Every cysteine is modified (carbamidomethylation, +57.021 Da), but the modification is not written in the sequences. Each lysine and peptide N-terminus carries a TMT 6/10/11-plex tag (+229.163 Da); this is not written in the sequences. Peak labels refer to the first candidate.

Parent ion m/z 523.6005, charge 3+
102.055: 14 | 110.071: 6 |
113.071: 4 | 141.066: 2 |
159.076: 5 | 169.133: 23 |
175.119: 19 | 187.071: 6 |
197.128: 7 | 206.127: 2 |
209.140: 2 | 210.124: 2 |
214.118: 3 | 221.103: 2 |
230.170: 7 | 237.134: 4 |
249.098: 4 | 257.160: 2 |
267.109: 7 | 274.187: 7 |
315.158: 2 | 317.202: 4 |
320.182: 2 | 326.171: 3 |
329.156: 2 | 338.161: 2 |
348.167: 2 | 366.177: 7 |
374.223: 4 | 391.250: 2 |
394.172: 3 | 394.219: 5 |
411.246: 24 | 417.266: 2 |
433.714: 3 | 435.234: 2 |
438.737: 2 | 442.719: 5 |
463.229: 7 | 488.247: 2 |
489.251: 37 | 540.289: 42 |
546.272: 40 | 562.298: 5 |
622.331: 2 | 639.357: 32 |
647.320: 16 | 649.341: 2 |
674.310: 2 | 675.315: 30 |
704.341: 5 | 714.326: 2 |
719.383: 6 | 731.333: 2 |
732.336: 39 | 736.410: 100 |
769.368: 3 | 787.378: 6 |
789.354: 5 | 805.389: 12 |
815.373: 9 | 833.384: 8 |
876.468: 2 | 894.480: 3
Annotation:
175.119  y1 +R
274.187  y2 +V
411.246  y3 +H
206.127  y3²⁺
540.289  y4 +E
639.357  y5 +V
320.182  y5²⁺
736.410  y6 +P
894.480  y8 +GT
317.202  b1 +S
374.223  b2 +G
489.251  b3 +D
546.272  b4 +G
675.315  b5 +E
732.336  b6 +G
833.384  b7 +T
257.160  y2-NH3
394.219  y3-NH3
622.331  y5-NH3
719.383  y6-NH3
876.468  y8-H2O
438.737  y8-H2O²⁺
714.326  b6-H2O
815.373  b7-H2O
647.320  a5
704.341  a6
805.389  a7
141.066  internal-GT-H2O
159.076  internal-GT
169.133  internal-PV-CO
187.071  internal-GE
197.128  internal-PV
209.140  internal-HV-CO
237.134  internal-HV
249.098  internal-EH-H2O
267.109  internal-EH
326.171  internal-PVE
348.167  internal-VEH-H2O
366.177  internal-VEH
463.229  internal-PVEH
562.298  internal-PVEHV
102.055  imm(E)
110.071  imm(H)
230.170  intact tag
Best match: SGDGEGTPVEHVR
Confidence in the match: very high
PTMs: only the fixed ones; Theoretical neutral mass: 1567.7793 Da; Error: +0.2 ppm; Matched intensity: 91%; Source protein: Cytoplasmic FMR1-interacting protein 1 (CYFIP1, Q7L576); Species: Homo sapiens; Observed mass: 1567.780 Da

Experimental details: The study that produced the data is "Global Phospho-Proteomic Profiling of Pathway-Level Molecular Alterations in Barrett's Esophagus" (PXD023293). Sample organism: Homo sapiens. The sample: material: esophageal biopsy; multiplexed: Barrett's esophagus, paired adjacent normal and non-Barrett's control biopsies. The protein sample was treated with trypsin for digestion. Instrument used: Q Exactive HF-X. The software merged each recognised isotope cluster into one peak at charge 1.